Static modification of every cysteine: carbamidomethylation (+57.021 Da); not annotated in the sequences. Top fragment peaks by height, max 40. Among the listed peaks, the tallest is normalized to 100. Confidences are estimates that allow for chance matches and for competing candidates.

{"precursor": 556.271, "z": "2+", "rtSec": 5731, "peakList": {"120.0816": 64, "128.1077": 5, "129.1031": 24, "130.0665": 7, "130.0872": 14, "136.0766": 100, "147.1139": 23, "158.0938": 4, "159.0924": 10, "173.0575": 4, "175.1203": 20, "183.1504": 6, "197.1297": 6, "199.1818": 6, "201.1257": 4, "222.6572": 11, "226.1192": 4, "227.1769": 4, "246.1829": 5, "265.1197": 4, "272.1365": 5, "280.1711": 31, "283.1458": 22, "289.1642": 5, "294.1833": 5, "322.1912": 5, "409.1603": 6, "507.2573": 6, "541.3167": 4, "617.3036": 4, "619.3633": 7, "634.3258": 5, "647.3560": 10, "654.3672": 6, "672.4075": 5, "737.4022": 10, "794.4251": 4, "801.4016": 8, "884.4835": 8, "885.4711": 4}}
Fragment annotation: {"147.11": "y1", "246.18": "y2", "654.37": "y5", "801.40": "y6", "129.10": "y1-18", "130.09": "y1-17", "737.40": "y6-64", "283.15": "a2", "120.08": "imm F", "136.08": "imm Y"}
Possible identities: {"YFM[Oxidation]NFFVK": "99%"}
PTMs: oxidation on M3
Monoisotopic mass: 1110.5208 Da
Matched intensity: 57%
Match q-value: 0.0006
Measured neutral mass: 1110.527 Da
Order not shown by the fragments: Y1-F2, N4-F6

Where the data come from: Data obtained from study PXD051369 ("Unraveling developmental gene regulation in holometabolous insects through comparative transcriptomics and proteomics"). Organism of origin: Bombyx mori. The sample: material: whole animal; time: egg, freshly laid (white); stage: egg. Peptides were produced with trypsin as the protease. Spectra were recorded on Orbitrap Exploris 480 using HCD fragmentation.